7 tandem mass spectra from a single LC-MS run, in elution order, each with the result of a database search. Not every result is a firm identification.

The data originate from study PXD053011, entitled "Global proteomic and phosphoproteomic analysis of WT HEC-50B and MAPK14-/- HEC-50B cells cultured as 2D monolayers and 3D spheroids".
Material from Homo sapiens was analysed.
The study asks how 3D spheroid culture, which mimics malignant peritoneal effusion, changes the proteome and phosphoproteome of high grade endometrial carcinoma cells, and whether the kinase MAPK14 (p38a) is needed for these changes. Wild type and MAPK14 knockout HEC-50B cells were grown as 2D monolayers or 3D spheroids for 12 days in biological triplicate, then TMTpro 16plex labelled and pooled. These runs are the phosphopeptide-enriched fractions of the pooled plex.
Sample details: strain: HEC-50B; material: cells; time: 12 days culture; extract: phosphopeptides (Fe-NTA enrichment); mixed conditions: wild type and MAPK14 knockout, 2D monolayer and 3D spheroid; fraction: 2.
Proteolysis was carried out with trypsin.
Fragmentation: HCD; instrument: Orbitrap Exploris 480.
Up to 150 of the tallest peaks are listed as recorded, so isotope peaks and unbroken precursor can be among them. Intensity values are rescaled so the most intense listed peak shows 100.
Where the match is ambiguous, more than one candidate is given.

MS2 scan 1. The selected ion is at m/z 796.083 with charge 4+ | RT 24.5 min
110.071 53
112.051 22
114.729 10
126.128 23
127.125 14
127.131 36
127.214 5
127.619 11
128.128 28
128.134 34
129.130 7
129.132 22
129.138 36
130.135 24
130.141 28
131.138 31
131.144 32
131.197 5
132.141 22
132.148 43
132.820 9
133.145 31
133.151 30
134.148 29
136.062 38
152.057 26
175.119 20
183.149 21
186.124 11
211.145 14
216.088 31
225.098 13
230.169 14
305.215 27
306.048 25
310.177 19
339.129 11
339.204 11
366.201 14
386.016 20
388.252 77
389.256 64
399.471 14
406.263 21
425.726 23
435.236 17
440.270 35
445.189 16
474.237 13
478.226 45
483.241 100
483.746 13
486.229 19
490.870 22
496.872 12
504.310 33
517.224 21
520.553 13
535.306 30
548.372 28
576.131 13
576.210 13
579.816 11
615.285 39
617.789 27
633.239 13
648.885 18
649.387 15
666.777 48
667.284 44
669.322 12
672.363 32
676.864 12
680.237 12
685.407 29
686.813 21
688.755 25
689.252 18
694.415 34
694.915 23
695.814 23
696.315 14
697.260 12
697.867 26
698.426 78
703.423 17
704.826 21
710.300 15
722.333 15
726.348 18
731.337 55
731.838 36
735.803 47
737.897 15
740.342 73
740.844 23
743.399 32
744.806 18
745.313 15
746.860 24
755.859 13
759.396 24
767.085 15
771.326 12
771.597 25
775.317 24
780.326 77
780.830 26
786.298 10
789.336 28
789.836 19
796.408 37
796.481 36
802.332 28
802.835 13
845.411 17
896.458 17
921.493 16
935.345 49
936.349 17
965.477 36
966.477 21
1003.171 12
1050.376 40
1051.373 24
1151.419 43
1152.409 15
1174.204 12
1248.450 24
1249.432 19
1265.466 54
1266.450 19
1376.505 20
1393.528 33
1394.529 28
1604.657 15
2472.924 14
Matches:
#1 (+304.21)-TEHSHS(+79.97)PGDSSAPIQNTDC(+57.02)C(+57.02)HSSER isolated at M+1, 99%
Fragment assignments:
110.07  immonium H
126.13  reporter ion
127.13  reporter ion
127.13  reporter ion
128.13  reporter ion
128.13  reporter ion
129.13  reporter ion
129.13  reporter ion
129.14  reporter ion
130.14  reporter ion
130.14  reporter ion
131.14  reporter ion
131.14  reporter ion
132.14  reporter ion
132.15  reporter ion
133.15  reporter ion
133.15  reporter ion
134.15  reporter ion
175.12  y1
183.15  int. PI-CO
211.15  int. PI
225.10  int. HS
305.22  intact tag
339.20  int. PIQ
406.26  b1
478.23  y4
483.24  b6-H3PO4++
483.75  b6-H3PO4++ isotope
535.31  b2
576.21  y9++
615.29  y5
617.79  b9-H3PO4++
633.24  y10++
666.78  b9++
667.28  b9++ isotope
669.32  int. PIQNTD
672.36  b3
688.76  y11-NH3++
689.25  y11-NH3++ isotope
697.26  y11++
704.83  b11-H3PO4++
710.30  b10++
740.34  b12-H3PO4++
740.84  b12-H3PO4++ isotope
744.81  b11-H2O++
745.31  b11-H2O++ isotope
759.40  b4
775.32  y6
780.33  b12-H2O++
780.83  b12-H2O++ isotope
789.34  b12++
789.84  b12++ isotope
802.33  y13++
802.84  y13++ isotope
845.41  b14-H3PO4++
896.46  b5
935.35  y7
936.35  y7 isotope
965.48  b6-H3PO4
966.48  b6-H3PO4 isotope
1050.38  y8
1051.37  y8 isotope
1151.42  y9
1248.45  y10-NH3
1265.47  y10
1376.51  y11-NH3
1393.53  y11
1394.53  y11 isotope

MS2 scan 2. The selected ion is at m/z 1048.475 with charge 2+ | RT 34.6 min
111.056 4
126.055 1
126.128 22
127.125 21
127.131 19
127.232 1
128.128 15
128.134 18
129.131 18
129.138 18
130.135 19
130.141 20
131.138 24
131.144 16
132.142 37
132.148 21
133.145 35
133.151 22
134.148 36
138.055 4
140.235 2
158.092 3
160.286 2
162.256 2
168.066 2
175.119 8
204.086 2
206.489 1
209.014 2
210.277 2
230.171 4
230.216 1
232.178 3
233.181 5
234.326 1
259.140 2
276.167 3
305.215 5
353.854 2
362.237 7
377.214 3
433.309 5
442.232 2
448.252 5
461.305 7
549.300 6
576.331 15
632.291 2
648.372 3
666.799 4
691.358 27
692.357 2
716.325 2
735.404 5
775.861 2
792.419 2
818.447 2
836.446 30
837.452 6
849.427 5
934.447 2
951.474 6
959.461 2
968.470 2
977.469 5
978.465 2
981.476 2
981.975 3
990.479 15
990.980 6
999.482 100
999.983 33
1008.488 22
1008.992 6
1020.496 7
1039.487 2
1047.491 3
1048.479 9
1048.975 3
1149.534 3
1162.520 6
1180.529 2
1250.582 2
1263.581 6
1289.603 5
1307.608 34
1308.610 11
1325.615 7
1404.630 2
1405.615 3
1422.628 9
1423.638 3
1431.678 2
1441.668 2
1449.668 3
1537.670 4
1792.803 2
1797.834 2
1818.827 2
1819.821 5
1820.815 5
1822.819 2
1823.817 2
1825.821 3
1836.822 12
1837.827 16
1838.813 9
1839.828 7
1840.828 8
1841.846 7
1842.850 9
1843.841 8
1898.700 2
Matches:
#1 (+304.21)-GVDDGTES(+79.97)DTSVTATTR, 99%
Fragment assignments:
126.13  reporter ion
127.13  reporter ion
127.13  reporter ion
128.13  reporter ion
128.13  reporter ion
129.13  reporter ion
129.14  reporter ion
130.14  reporter ion
130.14  reporter ion
131.14  reporter ion
131.14  reporter ion
132.14  reporter ion
132.15  reporter ion
133.15  reporter ion
133.15  reporter ion
134.15  reporter ion
158.09  y1-NH3
175.12  y1
259.14  y2-NH3
276.17  y2
305.22  intact tag
362.24  b1
377.21  y3
433.31  a2
448.25  y4
461.31  b2
549.30  y5
576.33  b3
648.37  y6
691.36  b4
692.36  b4 isotope
735.40  y7
836.45  y8
837.45  y8 isotope
849.43  b6
934.45  y9-NH3
951.47  y9
999.48  p-H3PO4++
999.98  p-H3PO4++ isotope
1020.50  y10-H3PO4
1149.53  y11-H3PO4
1162.52  b9-H3PO4
1250.58  y12-H3PO4
1307.61  y13-H3PO4
1308.61  y13-H3PO4 isotope
1422.63  y14-H3PO4
1423.64  y14-H3PO4 isotope
1449.67  b12-H3PO4
1537.67  y15-H3PO4

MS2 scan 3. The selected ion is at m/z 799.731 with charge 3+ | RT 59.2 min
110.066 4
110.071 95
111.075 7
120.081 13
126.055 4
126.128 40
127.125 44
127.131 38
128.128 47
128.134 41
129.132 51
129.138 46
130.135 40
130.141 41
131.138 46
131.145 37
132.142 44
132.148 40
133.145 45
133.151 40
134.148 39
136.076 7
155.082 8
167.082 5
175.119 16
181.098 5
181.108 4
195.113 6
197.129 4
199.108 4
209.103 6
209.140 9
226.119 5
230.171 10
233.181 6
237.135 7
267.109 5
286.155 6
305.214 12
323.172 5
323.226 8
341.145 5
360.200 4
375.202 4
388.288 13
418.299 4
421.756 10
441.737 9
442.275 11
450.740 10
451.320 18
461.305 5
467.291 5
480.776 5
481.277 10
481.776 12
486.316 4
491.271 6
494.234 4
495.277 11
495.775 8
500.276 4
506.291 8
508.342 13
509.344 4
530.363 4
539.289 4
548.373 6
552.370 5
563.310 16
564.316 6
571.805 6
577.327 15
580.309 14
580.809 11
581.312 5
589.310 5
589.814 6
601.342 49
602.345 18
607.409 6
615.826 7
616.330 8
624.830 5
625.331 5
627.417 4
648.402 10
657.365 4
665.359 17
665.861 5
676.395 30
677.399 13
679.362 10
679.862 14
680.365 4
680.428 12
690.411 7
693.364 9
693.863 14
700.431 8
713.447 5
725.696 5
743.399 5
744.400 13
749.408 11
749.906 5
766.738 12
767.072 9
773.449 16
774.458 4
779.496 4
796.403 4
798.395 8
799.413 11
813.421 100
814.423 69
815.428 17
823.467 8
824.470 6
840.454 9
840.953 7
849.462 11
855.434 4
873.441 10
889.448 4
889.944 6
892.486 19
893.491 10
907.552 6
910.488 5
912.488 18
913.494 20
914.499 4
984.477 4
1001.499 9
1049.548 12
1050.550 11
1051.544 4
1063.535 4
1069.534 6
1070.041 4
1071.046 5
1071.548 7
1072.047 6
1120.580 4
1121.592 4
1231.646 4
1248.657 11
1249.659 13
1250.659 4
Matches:
#1 (+304.21)-GSGGLFS(+79.97)PSTAHVPDGALGQR isolated at M+2, 65%
#2 (+304.21)-GSGGLFSPS(+79.97)TAHVPDGALGQR isolated at M+2, 20%
#3 (+304.21)-GSGGLFSPST(+79.97)AHVPDGALGQR isolated at M+2, 10%
The peaks do not settle the modification site.
Fragment assignments for the leading candidate:
110.07  immonium H
111.08  immonium H isotope
120.08  immonium F
126.13  reporter ion
127.13  reporter ion
127.13  reporter ion
128.13  reporter ion
128.13  reporter ion
129.13  reporter ion
129.14  reporter ion
130.14  reporter ion
130.14  reporter ion
131.14  reporter ion
131.15  reporter ion
132.14  reporter ion
132.15  reporter ion
133.15  reporter ion
133.15  reporter ion
134.15  reporter ion
175.12  y1
286.16  y2-NH3
305.21  intact tag
341.15  int. PDGA
360.20  y3
375.20  int. GGLF
494.23  int. PSTAH
506.29  b3
563.31  b4
564.32  b4 isotope
601.34  y6
602.35  y6 isotope
648.40  a5
676.40  b5
677.40  b5 isotope
693.36  b12-H3PO4++
693.86  b12-H3PO4++ isotope
813.42  y8
814.42  y8 isotope
815.43  y8 2nd isotope
823.47  b6
824.47  b6 isotope
892.49  b7-H3PO4
893.49  b7-H3PO4 isotope
912.49  y9
913.49  y9 isotope
914.50  y9 2nd isotope
1049.55  y10
1050.55  y10 isotope
1120.58  y11
1121.59  y11 isotope
1248.66  b11-H3PO4
1249.66  b11-H3PO4 isotope
1250.66  b11-H3PO4 2nd isotope

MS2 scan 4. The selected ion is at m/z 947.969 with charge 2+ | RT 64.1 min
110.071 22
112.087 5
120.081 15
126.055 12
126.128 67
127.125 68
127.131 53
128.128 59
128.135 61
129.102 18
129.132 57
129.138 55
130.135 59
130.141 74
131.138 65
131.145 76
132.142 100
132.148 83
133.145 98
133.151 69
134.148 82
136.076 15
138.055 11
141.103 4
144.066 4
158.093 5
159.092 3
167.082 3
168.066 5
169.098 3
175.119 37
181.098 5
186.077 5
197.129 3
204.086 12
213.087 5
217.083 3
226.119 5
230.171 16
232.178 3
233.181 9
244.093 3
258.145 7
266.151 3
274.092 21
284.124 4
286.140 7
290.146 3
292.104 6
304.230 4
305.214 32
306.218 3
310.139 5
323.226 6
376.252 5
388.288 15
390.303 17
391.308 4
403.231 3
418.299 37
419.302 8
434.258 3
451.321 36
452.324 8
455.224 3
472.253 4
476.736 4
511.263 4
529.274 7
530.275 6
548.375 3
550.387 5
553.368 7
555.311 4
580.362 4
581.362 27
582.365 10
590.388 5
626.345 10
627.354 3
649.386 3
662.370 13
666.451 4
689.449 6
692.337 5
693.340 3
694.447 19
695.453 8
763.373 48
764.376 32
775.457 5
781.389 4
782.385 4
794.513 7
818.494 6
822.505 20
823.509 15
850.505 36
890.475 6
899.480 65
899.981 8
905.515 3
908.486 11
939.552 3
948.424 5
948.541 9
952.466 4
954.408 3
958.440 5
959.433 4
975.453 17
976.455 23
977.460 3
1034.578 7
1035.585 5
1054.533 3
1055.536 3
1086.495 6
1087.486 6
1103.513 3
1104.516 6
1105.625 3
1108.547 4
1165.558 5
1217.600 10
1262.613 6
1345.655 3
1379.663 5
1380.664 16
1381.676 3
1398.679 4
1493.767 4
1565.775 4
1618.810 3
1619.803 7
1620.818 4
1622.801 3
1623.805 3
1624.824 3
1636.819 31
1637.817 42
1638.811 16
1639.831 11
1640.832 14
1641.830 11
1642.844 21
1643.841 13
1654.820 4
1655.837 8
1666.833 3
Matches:
#1 (+304.21)-LYLQPDAYGS(+79.97)LDR, 99%
Fragment assignments:
112.09  immonium R-NH3
126.13  reporter ion
127.13  reporter ion
127.13  reporter ion
128.13  reporter ion
128.14  reporter ion
129.13  reporter ion
129.14  reporter ion
130.14  reporter ion
130.14  reporter ion
131.14  reporter ion
131.15  reporter ion
132.14  reporter ion
132.15  reporter ion
133.15  reporter ion
133.15  reporter ion
134.15  reporter ion
136.08  immonium Y
158.09  y1-NH3
175.12  y1
284.12  int. PDA
290.15  y2
305.21  intact tag
306.22  intact tag isotope
390.30  a1
391.31  a1 isotope
403.23  y3
418.30  b1
419.30  b1 isotope
472.25  y4-H3PO4
529.27  y5-H3PO4
553.37  a2
581.36  b2
582.37  b2 isotope
666.45  a3
692.34  y6-H3PO4
693.34  y6-H3PO4 isotope
694.45  b3
695.45  b3 isotope
763.37  y7-H3PO4
764.38  y7-H3PO4 isotope
794.51  a4
822.51  b4
823.51  b4 isotope
975.45  y9-H3PO4
1034.58  b6
1035.59  b6 isotope
1103.51  y10-H3PO4
1105.63  b7
1379.66  y12-H3PO4

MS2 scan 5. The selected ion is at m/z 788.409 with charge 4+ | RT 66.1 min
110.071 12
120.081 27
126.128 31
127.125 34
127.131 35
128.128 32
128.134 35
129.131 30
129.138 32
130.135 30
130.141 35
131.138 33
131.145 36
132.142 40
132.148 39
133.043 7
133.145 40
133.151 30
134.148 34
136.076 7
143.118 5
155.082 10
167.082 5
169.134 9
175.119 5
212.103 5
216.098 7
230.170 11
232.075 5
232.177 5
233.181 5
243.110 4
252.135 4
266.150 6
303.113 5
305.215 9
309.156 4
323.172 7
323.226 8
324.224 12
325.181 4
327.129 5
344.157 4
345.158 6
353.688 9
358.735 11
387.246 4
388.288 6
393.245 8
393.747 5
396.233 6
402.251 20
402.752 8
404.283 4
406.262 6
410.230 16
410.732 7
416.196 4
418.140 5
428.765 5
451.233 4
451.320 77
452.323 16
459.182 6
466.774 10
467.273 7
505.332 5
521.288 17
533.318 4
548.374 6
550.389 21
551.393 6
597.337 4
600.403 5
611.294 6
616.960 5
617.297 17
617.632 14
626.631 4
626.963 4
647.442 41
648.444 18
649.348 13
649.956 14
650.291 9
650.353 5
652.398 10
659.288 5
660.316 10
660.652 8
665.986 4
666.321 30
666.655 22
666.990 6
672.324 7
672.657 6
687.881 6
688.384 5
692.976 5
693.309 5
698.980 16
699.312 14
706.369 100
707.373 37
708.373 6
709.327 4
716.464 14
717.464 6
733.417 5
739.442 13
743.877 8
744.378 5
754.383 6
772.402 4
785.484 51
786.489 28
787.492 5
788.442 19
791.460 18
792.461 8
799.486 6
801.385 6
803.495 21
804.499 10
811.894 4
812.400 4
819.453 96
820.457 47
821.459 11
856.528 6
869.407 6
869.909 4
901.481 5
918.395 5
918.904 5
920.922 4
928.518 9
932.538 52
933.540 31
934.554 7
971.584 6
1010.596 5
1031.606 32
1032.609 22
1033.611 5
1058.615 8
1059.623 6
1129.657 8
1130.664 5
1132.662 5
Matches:
#1 (+304.21)-TDQGILVTNQDAC(+57.02)ALASSVSS(+79.97)PVK(+304.21) isolated at M+1, 99%
Fragment assignments:
126.13  reporter ion
127.13  reporter ion
127.13  reporter ion
128.13  reporter ion
128.13  reporter ion
129.13  reporter ion
129.14  reporter ion
130.14  reporter ion
130.14  reporter ion
131.14  reporter ion
131.15  reporter ion
132.14  reporter ion
132.15  reporter ion
133.04  immonium C(cam)
133.15  reporter ion
133.15  reporter ion
134.15  reporter ion
216.10  int. TN
232.08  int. AC(+57.02)
243.11  int. NQ
303.11  int. AC(+57.02)A
305.22  intact tag
324.22  y3++
344.16  int. TNQ
345.16  int. C(+57.02)AL
358.74  y4-H3PO4++
402.25  y5-H3PO4++
402.75  y5-H3PO4++ isotope
406.26  b1
416.20  int. AC(+57.02)AL
418.14  int. DAC(+57.02)A
451.32  y1
452.32  y1 isotope
459.18  int. TNQD
521.29  b2
550.39  y2
551.39  y2 isotope
647.44  y3
648.44  y3 isotope
649.35  b3
650.35  b3 isotope
706.37  b4
707.37  b4 isotope
708.37  b4 2nd isotope
716.46  y4-H3PO4
717.46  y4-H3PO4 isotope
791.46  a5
792.46  a5 isotope
803.50  y5-H3PO4
804.50  y5-H3PO4 isotope
819.45  b5
820.46  b5 isotope
821.46  b5 2nd isotope
901.48  y5
932.54  b6
933.54  b6 isotope
1031.61  b7
1032.61  b7 isotope
1033.61  b7 2nd isotope
1132.66  b8

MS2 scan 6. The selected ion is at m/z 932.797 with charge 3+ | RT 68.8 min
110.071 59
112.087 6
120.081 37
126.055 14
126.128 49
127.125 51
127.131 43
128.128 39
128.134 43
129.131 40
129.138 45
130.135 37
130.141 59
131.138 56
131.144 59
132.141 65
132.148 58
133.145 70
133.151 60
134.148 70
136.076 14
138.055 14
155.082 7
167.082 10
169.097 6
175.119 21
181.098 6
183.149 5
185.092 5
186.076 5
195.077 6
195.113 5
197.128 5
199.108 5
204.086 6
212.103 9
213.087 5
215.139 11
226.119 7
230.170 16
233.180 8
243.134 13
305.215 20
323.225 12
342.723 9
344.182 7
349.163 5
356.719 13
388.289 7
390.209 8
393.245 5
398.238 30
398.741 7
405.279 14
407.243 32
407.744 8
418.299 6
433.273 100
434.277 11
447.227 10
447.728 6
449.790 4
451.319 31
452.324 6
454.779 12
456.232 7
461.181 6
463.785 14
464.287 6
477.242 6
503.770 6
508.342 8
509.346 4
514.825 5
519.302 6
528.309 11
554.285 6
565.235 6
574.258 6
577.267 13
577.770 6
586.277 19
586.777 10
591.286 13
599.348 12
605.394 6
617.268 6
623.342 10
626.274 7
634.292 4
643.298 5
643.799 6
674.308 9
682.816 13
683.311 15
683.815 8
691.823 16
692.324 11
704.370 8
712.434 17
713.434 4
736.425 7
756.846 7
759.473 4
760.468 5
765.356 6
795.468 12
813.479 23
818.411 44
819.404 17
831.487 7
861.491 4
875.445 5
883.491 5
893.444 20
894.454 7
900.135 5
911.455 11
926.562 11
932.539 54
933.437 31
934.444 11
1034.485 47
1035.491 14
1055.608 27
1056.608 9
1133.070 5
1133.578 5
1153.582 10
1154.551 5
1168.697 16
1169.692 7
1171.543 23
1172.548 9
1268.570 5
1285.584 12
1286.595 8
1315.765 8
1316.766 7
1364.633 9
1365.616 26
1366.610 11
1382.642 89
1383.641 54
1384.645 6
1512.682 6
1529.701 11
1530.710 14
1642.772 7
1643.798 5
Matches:
#1 (+304.21)-QPS(+79.97)LTLELFPNHTDNLNSSQR isolated at M+1, 99%
Fragment assignments:
110.07  immonium H
112.09  immonium R-NH3
120.08  immonium F
126.13  reporter ion
127.13  reporter ion
127.13  reporter ion
128.13  reporter ion
128.13  reporter ion
129.13  reporter ion
129.14  reporter ion
130.14  reporter ion
130.14  reporter ion
131.14  reporter ion
131.14  reporter ion
132.14  reporter ion
132.15  reporter ion
133.15  reporter ion
133.15  reporter ion
134.15  reporter ion
175.12  y1
197.13  int. LT-H2O
212.10  int. PN
215.14  int. LT
243.13  int. LE
305.22  intact tag
344.18  int. TLE
349.16  int. PNH
390.21  y3
405.28  a1
433.27  b1
434.28  b1 isotope
477.24  y4
565.24  int. PNHTD
574.26  y5-NH3
577.27  y10-H2O++
577.77  y10-H2O++ isotope
586.28  y10++
586.78  y10++ isotope
591.29  y5
599.35  b3-H3PO4
634.29  y11-H2O++
643.30  y11++
643.80  y11++ isotope
682.82  y12-H2O++
683.31  y12-NH3++
683.82  y12-NH3++ isotope
691.82  y12++
692.32  y12++ isotope
704.37  y6
712.43  b4-H3PO4
713.43  b4-H3PO4 isotope
756.85  y13-NH3++
765.36  y13++
813.48  b5-H3PO4
818.41  y7
893.44  b5-H2O
894.45  b5-H2O isotope
911.46  b5
926.56  b6-H3PO4
1034.49  y9
1035.49  y9 isotope
1055.61  b7-H3PO4
1056.61  b7-H3PO4 isotope
1133.07  y20-H3PO4++
1133.58  y20-H3PO4++ isotope
1153.58  b7
1168.70  b8-H3PO4
1169.69  b8-H3PO4 isotope
1171.54  y10
1172.55  y10 isotope
1268.57  y11-NH3
1285.58  y11
1286.60  y11 isotope
1315.77  b9-H3PO4
1316.77  b9-H3PO4 isotope
1364.63  y12-H2O
1365.62  y12-NH3
1366.61  y12-NH3 isotope
1382.64  y12
1383.64  y12 isotope
1384.65  y12 2nd isotope
1512.68  y13-NH3
1529.70  y13
1530.71  y13 isotope

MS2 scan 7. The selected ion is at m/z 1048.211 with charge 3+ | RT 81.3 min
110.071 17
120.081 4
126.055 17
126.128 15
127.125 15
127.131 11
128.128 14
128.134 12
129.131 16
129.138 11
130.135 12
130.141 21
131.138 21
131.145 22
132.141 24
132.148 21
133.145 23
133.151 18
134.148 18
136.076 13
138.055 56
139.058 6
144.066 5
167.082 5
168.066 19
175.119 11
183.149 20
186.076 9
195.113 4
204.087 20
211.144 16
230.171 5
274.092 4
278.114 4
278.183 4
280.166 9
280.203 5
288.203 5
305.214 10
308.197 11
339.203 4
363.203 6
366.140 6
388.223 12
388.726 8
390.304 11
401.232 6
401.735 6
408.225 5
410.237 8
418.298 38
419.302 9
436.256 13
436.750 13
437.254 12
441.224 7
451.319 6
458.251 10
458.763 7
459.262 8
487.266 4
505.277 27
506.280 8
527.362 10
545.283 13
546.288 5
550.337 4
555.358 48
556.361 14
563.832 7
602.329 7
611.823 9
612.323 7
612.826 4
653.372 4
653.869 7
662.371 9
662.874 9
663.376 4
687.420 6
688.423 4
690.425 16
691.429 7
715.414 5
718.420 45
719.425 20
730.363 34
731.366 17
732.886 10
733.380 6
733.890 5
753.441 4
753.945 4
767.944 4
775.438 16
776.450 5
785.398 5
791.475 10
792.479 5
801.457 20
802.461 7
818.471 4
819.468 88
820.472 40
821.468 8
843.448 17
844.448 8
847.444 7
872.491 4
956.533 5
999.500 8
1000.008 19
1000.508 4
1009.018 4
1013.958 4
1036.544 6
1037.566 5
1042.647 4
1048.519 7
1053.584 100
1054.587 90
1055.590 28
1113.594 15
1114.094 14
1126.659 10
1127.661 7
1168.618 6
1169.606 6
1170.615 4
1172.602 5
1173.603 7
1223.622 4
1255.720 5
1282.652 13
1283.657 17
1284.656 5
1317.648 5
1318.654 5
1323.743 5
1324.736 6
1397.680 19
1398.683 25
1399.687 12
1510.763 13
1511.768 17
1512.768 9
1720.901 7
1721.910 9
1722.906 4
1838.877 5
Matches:
#1 (+304.21)-LHYTPPLQS(+79.97)PIIDNDPLLGQSPWR isolated at M+1, 98%
Fragment assignments:
110.07  immonium H
126.13  reporter ion
127.13  reporter ion
127.13  reporter ion
128.13  reporter ion
128.13  reporter ion
129.13  reporter ion
129.14  reporter ion
130.14  reporter ion
130.14  reporter ion
131.14  reporter ion
131.15  reporter ion
132.14  reporter ion
132.15  reporter ion
133.15  reporter ion
133.15  reporter ion
134.15  reporter ion
136.08  immonium Y
175.12  y1
183.15  int. PL-CO
195.11  int. PP
211.14  int. PL
278.18  b2++
305.21  intact tag
308.20  int. PPL
339.20  int. PLQ
390.30  a1
401.23  b4-H2O++
401.74  b4-H2O++ isotope
410.24  b4++
418.30  b1
419.30  b1 isotope
436.26  int. PPLQ
441.22  y3-NH3
458.25  y3
458.76  b5++
459.26  b5++ isotope
527.36  a2
545.28  y4
546.29  y4 isotope
555.36  b2
556.36  b2 isotope
563.83  b7++
662.37  b9-H3PO4++
662.87  b9-H3PO4++ isotope
663.38  b9-H3PO4++ 2nd isotope
690.43  a3
691.43  a3 isotope
718.42  b3
719.43  b3 isotope
730.36  y6
731.37  y6 isotope
791.48  a4
792.48  a4 isotope
801.46  b4-H2O
802.46  b4-H2O isotope
819.47  b4
820.47  b4 isotope
821.47  b4 2nd isotope
843.45  y7
844.45  y7 isotope
956.53  y8
1053.58  y9
1054.59  y9 isotope
1055.59  y9 2nd isotope
1126.66  b7
1127.66  b7 isotope
1168.62  y10
1282.65  y11
1283.66  y11 isotope
1284.66  y11 2nd isotope
1323.74  b9-H3PO4
1324.74  b9-H3PO4 isotope
1397.68  y12
1398.68  y12 isotope
1399.69  y12 2nd isotope
1510.76  y13
1511.77  y13 isotope
1512.77  y13 2nd isotope
1720.90  y15
1721.91  y15 isotope
1722.91  y15 2nd isotope